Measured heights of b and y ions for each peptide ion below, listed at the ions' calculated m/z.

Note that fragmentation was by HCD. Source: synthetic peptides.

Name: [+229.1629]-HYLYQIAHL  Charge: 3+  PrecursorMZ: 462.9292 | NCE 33
132.102 ... 40 y1, 184.118 ... 70 b1(2+), 265.650 ... 180 b2(2+), 269.161 ... 500 y2,
322.192 ... 220 b3(2+), 340.198 ... 240 y3, 367.229 ... 999 b1, 403.724 ... 60 b4(2+),
453.282 ... 160 y4, 467.753 ... 230 b5(2+), 524.295 ... 30 b6(2+), 530.292 ... 889 b2,
581.341 ... 90 y5, 643.377 ... 430 b3, 744.404 ... 200 y6, 806.440 ... 110 b4,
857.488 ... 30 y7, 934.498 ... 60 b5

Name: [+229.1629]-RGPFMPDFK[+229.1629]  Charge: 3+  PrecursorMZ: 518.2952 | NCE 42
193.639 ... 90 b1(2+), 222.150 ... 100 b2(2+), 270.676 ... 90 b3(2+), 344.211 ... 430 b4(2+),
368.216 ... 150 y4(2+), 376.276 ... 470 y1, 386.271 ... 160 b1, 409.731 ... 180 b5(2+),
443.293 ... 40 b2, 458.257 ... 60 b6(2+), 515.771 ... 500 b7(2+), 523.344 ... 999 y2,
540.346 ... 50 b3, 638.371 ... 420 y3, 687.414 ... 260 b4, 735.424 ... 480 y4,
818.454 ... 90 b5, 866.464 ... 30 y5, 1030.534 ... 80 b7

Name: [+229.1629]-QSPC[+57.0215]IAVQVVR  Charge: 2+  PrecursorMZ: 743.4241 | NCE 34
175.119 ... 679 y1, 274.187 ... 100 y2, 358.229 ... 999 b1, 373.256 ... 40 y3,
445.261 ... 649 b2, 501.314 ... 80 y4, 521.297 ... 30 y9(2+), 600.383 ... 70 y5,
671.420 ... 160 y6, 702.344 ... 230 b4, 784.504 ... 60 y7, 815.428 ... 200 b5,
886.465 ... 400 b6, 944.535 ... 60 y8, 985.534 ... 260 b7, 1041.587 ... 589 y9,
1113.592 ... 140 b8, 1128.619 ... 490 y10, 1212.661 ... 60 b9, 1311.729 ... 70 b10

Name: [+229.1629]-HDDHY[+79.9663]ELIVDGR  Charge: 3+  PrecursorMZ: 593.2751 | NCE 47
175.119 ... 370 y1, 232.140 ... 999 y2, 299.145 ... 80 b3(2+), 347.167 ... 120 y3,
367.229 ... 130 b1, 367.675 ... 440 b4(2+), 446.236 ... 110 y4, 482.256 ... 300 b2,
489.189 ... 200 b5(2+), 553.711 ... 100 b6(2+), 559.320 ... 100 y5, 597.283 ... 779 b3,
672.404 ... 70 y6, 716.329 ... 60 b9(2+), 734.342 ... 110 b4, 801.446 ... 70 y7,
1044.476 ... 30 y8

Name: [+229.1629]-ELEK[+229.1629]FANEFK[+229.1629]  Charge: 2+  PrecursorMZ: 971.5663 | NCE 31
359.213 ... 400 b1, 376.276 ... 809 y1, 472.297 ... 240 b2, 523.344 ... 879 y2,
553.337 ... 30 b5(2+), 588.855 ... 50 b6(2+), 601.339 ... 420 b3, 645.877 ... 90 b7(2+),
652.387 ... 260 y3, 671.400 ... 739 y7(2+), 710.398 ... 330 b8(2+), 735.922 ... 210 y8(2+),
766.430 ... 400 y4, 783.932 ... 280 b9(2+), 792.464 ... 999 y9(2+), 837.467 ... 440 y5,
958.597 ... 529 b4, 984.535 ... 609 y6, 1105.666 ... 390 b5, 1176.703 ... 350 b6,
1290.746 ... 300 b7, 1341.793 ... 320 y7, 1419.788 ... 589 b8, 1470.836 ... 190 y8,
1566.857 ... 320 b9, 1583.920 ... 220 y9

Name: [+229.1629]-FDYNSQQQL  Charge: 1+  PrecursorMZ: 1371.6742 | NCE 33
260.160 ... 10 y2, 377.239 ... 240 b1, 388.219 ... 10 y3, 492.266 ... 999 b2,
655.329 ... 340 b3, 769.372 ... 559 b4, 856.404 ... 350 b5, 984.462 ... 430 b6,
1112.521 ... 380 b7, 1240.580 ... 170 b8

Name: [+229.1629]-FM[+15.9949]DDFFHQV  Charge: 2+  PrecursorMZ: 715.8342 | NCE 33
118.086 ... 10 y1, 246.145 ... 220 y2, 377.239 ... 70 b1, 383.204 ... 410 y3,
524.274 ... 30 b2, 530.272 ... 50 y4, 593.265 ... 549 b7(2+), 639.301 ... 120 b3,
657.295 ... 480 b8(2+), 677.341 ... 60 y5, 754.328 ... 370 b4, 792.367 ... 30 y6,
901.396 ... 529 b5, 1048.465 ... 999 b6, 1185.524 ... 150 b7

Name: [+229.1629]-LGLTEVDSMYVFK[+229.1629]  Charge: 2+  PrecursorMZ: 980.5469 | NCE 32
343.254 ... 639 b1, 376.276 ... 819 y1, 400.276 ... 430 b2, 513.360 ... 559 b3,
523.344 ... 989 y2, 614.407 ... 310 b4, 622.413 ... 460 y3, 743.450 ... 609 b5,
785.476 ... 390 y4, 842.518 ... 320 b6, 916.516 ... 180 y5, 957.545 ... 999 b7,
1003.548 ... 829 y6, 1044.578 ... 260 b8, 1118.575 ... 370 y7, 1175.618 ... 330 b9,
1217.644 ... 240 y8, 1338.681 ... 340 b10, 1346.686 ... 190 y9, 1437.750 ... 320 b11,
1447.734 ... 270 y10, 1560.818 ... 60 y11, 1584.818 ... 140 b12, 1617.840 ... 230 y12

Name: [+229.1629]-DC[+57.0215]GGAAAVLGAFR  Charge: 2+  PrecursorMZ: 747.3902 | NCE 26
175.119 ... 759 y1, 322.187 ... 90 y2, 345.197 ... 999 b1, 450.246 ... 210 y4,
505.228 ... 300 b2, 562.249 ... 150 b3, 563.330 ... 240 y5, 619.271 ... 140 b4,
662.398 ... 120 y6, 690.308 ... 270 b5, 733.436 ... 240 y7, 761.345 ... 340 b6,
804.473 ... 260 y8, 832.382 ... 659 b7, 875.510 ... 140 y9, 931.451 ... 779 b8,
989.553 ... 410 y11, 1044.535 ... 450 b9, 1101.556 ... 220 b10, 1149.583 ... 839 y12,
1172.593 ... 420 b11, 1319.661 ... 370 b12

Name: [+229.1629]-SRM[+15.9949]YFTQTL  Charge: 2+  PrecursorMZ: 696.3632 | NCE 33
132.102 ... 200 y1, 233.150 ... 699 y2, 317.202 ... 71 b1, 361.208 ... 114 y3,
392.205 ... 57 b4(2+), 462.256 ... 200 y4, 465.739 ... 185 b5(2+), 473.303 ... 143 b2,
516.263 ... 285 b6(2+), 580.292 ... 999 b7(2+), 630.816 ... 970 b8(2+), 930.471 ... 71 b5,
1031.518 ... 86 b6, 1159.577 ... 171 b7

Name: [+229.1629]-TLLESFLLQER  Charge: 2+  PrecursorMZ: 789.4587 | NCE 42
175.119 ... 999 y1, 304.162 ... 140 y2, 331.218 ... 899 b1, 432.220 ... 160 y3,
444.302 ... 609 b2, 545.304 ... 150 y4, 557.386 ... 340 b3, 658.388 ... 100 y5,
686.429 ... 380 b4, 773.461 ... 490 b5, 805.457 ... 80 y6, 892.489 ... 350 y7,
920.529 ... 330 b6, 1021.531 ... 140 y8, 1033.613 ... 200 b7, 1134.615 ... 150 y9,
1146.697 ... 40 b8, 1247.699 ... 130 y10

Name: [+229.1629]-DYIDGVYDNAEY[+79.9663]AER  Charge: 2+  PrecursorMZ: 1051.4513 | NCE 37
175.119 ... 649 y1, 304.162 ... 80 y2, 345.197 ... 979 b1, 375.199 ... 90 y3,
508.260 ... 669 b2, 618.228 ... 150 y4, 621.345 ... 360 b3, 736.371 ... 999 b4,
747.271 ... 60 y5, 793.393 ... 400 b5, 818.308 ... 110 y6, 892.461 ... 360 b6,
932.351 ... 579 y7, 1047.378 ... 90 y8, 1055.525 ... 70 b7, 1170.552 ... 290 b8,
1210.441 ... 160 y9, 1284.595 ... 60 b9, 1366.531 ... 460 y11, 1481.558 ... 100 y12,
1757.705 ... 70 y14

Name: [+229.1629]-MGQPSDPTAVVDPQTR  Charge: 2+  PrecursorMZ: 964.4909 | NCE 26
175.119 ... 20 y1, 361.211 ... 40 b1, 418.232 ... 20 b2, 501.278 ... 999 y4,
546.291 ... 180 b3, 616.305 ... 20 y5, 715.373 ... 10 y6, 730.376 ... 20 b5,
814.442 ... 10 y7, 845.402 ... 450 b6, 1043.503 ... 10 b8, 1083.579 ... 340 y10,
1114.540 ... 20 b9, 1198.606 ... 10 y11, 1213.608 ... 30 b10, 1312.677 ... 20 b11,
1382.691 ... 110 y13, 1427.704 ... 529 b12, 1567.771 ... 30 y15